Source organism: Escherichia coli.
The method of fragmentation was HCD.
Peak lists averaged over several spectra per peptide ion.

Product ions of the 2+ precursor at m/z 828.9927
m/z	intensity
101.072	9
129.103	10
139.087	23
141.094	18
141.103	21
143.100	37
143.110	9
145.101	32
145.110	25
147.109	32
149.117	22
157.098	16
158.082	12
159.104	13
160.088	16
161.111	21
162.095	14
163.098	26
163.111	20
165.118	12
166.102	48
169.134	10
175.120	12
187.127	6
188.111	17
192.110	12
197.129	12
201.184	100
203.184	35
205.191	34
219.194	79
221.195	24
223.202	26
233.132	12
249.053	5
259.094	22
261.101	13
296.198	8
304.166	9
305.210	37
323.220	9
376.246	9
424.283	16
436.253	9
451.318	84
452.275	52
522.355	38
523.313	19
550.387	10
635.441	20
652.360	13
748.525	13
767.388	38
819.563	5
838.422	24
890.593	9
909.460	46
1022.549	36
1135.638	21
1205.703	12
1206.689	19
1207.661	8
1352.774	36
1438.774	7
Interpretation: (itraq8)-FAEDAALLAK(itraq8), 99%
Modified residues: an iTRAQ 8-plex tag on the N-terminus and an iTRAQ 8-plex tag on K10
Elemental formula: C62[13C]14H125N17[15N]2O21
Backbone bonds with an ion: 9 of 9
Organism: Escherichia coli
Stretches of unproven order: none
Explained peaks:
- y(1), 451.318
- b(1), 452.275
- b(6), 909.460
- b(4), 767.388
- y(2), 522.355
- intact tag, 305.210
- b(7), 1022.549
- b(5), 838.422
- b(8), 1135.638
- y(3), 635.441
- b(2), 523.313
- a(1), 424.283
- b(3), 652.360
- y(4), 748.525
- y(9), 1205.703
- y(6), 890.593
- y(5), 819.563